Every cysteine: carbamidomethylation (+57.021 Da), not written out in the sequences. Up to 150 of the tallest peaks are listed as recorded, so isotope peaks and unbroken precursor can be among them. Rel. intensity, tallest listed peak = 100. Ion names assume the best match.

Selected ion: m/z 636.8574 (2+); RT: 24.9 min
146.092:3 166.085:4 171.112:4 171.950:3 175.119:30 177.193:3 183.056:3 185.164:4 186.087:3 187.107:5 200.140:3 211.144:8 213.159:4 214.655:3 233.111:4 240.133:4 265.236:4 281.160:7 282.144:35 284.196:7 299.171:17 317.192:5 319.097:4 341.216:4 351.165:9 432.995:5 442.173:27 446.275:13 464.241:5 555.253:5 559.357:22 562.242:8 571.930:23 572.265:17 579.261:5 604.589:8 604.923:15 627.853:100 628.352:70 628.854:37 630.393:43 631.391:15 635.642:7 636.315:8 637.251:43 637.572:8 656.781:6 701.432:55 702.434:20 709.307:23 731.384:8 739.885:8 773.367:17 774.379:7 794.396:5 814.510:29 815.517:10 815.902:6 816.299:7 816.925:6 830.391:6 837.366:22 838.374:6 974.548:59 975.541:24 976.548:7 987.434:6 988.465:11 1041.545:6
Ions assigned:
y1: 175.119
y4: 446.275
y5: 559.357
y6: 630.393
y7: 701.432
y8: 814.510
y9: 974.548
b2: 299.171
b2-H2O: 281.160
b2-NH3: 282.144
b3-NH3: 442.173
b4-NH3: 555.253
p-H2O++: 627.853
p-H2O++ M+1: 628.352
p-H2O++ M+2: 628.854
y6 M+1: 631.391
y7 M+1: 702.434
y8 M+1: 815.517
Peptide matches:
1) [Acetyl]-QKCLAALASLR: 98%
Mods: acetylation on the N-terminus | Precursor error: -1.4 ppm | Backbone bonds with an ion: 7 of 10 | Source protein: Interleukin enhancer-binding factor 3 (ILF3, Q12906) | Position in protein: 201-211 | Organism: Homo sapiens | Neutral mass: 1271.700 Da | Order taken from the database: Q1-K2, A8-L10

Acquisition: Organism(s): Homo sapiens. Experimental condition: run type: fraction series; strain: Jurkat; material: cell lysate; extract: ubiquitinated peptides (COFRADIC enrichment); method: Q Exactive. Protein digestion was performed with trypsin. Dissociation method: HCD.